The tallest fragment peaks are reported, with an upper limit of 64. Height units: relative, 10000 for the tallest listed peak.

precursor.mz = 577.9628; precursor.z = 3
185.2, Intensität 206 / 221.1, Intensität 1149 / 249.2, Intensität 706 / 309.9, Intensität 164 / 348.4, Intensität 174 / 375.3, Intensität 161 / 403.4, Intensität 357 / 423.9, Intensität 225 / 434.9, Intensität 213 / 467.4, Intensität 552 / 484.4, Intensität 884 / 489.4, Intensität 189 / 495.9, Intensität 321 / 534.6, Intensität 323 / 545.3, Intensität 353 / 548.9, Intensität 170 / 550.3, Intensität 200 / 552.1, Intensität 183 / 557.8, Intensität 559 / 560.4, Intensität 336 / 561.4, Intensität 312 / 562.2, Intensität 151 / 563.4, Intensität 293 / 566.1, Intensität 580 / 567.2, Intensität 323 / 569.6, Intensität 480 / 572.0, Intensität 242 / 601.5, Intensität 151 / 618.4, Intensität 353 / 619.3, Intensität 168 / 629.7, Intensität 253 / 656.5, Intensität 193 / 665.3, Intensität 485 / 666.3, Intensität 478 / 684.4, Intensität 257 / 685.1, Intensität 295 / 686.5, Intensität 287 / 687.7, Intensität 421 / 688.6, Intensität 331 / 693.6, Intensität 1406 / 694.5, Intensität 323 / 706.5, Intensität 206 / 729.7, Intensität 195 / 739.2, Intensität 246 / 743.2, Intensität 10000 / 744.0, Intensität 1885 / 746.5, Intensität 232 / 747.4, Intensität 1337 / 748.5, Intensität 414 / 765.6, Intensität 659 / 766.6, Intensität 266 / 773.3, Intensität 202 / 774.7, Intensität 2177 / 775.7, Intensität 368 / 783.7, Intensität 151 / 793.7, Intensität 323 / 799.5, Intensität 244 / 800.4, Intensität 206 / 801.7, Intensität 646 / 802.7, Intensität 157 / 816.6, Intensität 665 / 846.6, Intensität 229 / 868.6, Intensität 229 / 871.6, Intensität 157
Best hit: AIAFPEGLSVENDLEK
Match probability: 0.99
Modifications: none; Molecular formula: C77H122N18O27; Intensity explained: 20%; Precursor neutral mass: 1730.867 Da; Order taken from the database: A1-I2, P5-G7, N12-K16
Ion assignments: 185.2 = b2 | 403.4 = b4 | 467.4 = y8(2+) | 484.4 = b10-H2O(2+) | 618.4 = y5 | 619.3 = y5 isotope | 686.5 = b7 | 739.2 = y13(2+) | 747.4 = y6 | 748.5 = y6 isotope | 774.7 = y14(2+) | 799.5 = b8 | 846.6 = y7

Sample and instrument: The study's record names Bathymodiolus thermophilus and Bathymodiolus azoricus. Experimental condition: material: gill tissue. The digestion used trypsin. Fragment masses are of low resolution, good to about 0.5 m/z.